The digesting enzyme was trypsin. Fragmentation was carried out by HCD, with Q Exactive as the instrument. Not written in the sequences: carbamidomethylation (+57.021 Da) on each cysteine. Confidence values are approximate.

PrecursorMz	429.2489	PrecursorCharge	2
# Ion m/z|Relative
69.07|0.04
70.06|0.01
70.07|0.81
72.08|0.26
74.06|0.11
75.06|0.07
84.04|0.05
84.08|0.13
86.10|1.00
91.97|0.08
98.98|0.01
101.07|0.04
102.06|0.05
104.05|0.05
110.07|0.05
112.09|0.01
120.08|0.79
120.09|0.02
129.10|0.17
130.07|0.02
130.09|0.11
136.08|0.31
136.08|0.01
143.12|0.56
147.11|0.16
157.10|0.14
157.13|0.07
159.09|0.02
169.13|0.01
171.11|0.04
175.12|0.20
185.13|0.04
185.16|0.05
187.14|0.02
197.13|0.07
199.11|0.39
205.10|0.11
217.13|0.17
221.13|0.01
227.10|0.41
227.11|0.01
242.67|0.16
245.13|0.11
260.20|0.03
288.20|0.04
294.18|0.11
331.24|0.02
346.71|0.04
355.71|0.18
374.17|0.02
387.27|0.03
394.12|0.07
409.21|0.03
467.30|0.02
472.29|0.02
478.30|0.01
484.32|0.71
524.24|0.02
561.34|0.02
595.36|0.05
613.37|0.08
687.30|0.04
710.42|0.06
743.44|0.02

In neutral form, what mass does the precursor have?
856.483 Da, the result of (m/z minus 1.00728) times 2.

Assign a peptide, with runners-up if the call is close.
{"FPEPVIR": "99%"}

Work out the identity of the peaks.
  70.07 Imm-P
  72.08 Imm-V
  84.04 Imm-E-H2O
  86.10 Imm-L/I
  102.06 Imm-E
  112.09 Imm-R-NH3
  120.08 Imm-F
  169.13 internal PV-CO
  175.12 y1
  197.13 internal PV
  199.11 internal PE-CO
  217.13 a2
  227.10 internal PE
  242.67 y4(2+)
  245.13 b2
  288.20 y2
  346.71 y6-H2O(2+)
  355.71 y6(2+)
  374.17 b3
  387.27 y3
  467.30 y4-NH3
  484.32 y4
  595.36 y5-H2O
  613.37 y5
  710.42 y6